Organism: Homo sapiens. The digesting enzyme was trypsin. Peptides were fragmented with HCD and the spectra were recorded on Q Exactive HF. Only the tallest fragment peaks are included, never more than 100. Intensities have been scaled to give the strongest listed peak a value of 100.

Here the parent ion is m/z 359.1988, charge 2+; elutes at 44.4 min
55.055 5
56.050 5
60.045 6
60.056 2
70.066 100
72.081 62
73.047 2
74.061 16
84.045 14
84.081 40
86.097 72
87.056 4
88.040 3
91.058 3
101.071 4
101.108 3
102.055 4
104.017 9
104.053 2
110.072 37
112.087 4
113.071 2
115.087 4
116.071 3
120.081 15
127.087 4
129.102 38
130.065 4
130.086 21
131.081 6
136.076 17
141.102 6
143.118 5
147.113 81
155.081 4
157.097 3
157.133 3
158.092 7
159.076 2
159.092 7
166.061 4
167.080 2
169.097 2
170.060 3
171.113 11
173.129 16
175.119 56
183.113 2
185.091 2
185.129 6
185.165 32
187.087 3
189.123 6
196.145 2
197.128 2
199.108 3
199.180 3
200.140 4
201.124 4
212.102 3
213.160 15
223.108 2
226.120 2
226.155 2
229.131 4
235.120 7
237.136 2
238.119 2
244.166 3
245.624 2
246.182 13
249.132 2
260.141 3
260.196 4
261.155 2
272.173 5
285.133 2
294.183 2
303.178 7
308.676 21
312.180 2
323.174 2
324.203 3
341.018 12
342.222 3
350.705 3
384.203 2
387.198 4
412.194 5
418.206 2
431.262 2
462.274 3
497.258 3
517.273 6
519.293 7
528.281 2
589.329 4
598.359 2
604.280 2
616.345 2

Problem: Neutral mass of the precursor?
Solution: 716.383 Da = 2 × (m/z − 1.00728).

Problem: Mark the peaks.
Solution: {"immonium P": 70.066, "y1": 147.113, "immonium K-17": 84.081, "y1-18": 129.102, "y6^2+": 308.676, "y1-17": 130.086, "a1": 74.061, "immonium F": 120.081, "a2": 171.113, "y5": 519.293, "y4": 462.274, "b2": 199.108, "immonium K": 101.108, "y6": 616.345, "internal PGPA": 323.174, "y2": 294.183, "internal GPA": 226.120, "b3-18": 238.119}

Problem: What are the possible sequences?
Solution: TPGPAFK 95%

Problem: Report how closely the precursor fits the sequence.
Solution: By calculation the m/z is 359.2001, which means an error of -3.7 ppm.

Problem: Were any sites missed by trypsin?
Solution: Missed sites: 0.

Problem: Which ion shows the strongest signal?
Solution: Assignment for m/z 70.066: immonium P, i.e. the immonium ion of proline.